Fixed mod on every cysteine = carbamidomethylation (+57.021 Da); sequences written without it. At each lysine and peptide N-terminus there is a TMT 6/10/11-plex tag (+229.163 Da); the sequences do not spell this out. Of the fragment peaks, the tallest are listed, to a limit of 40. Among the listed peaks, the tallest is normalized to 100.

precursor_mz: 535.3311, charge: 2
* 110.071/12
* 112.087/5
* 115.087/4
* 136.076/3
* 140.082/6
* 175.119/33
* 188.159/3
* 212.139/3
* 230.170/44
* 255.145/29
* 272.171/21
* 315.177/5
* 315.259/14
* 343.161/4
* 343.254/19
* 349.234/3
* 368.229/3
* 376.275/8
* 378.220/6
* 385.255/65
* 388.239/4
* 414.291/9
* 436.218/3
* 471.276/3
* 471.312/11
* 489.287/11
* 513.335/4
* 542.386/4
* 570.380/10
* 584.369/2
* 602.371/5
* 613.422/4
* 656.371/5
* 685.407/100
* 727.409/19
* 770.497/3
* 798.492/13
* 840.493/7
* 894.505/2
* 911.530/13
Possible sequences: {"IAGVDIPR": "99%"}
Mods: only the fixed ones
Chemical formula: C45[13C]4H85N12[15N]O13
Calculated mass: 1068.6494 Da
Mass error: -1.7 ppm
Share of listed intensity explained: 79%
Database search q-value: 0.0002
Species: Staphylococcus aureus
Precursor neutral mass: 1068.648 Da
Order taken from the database: none
Ions assigned:
112.087 R-NH3 immonium
175.119 y1
230.170 tag ion
255.145 y2-NH3
272.171 y2
315.259 a1
343.161 int(AGVD)
343.254 b1
368.229 y3-NH3
385.255 y3
414.291 b2
471.312 b3
542.386 a4
570.380 b4
656.371 y6
685.407 b5
727.409 y7
770.497 a6
798.492 b6

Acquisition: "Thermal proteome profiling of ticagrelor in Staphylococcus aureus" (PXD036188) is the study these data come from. Sampled organism(s): Staphylococcus aureus. Sample conditions: tmt mix: ticagrelor doses and temperatures (2D thermal proteome profiling). enzyme=trypsin. Measurements were performed with Q Exactive as the instrument.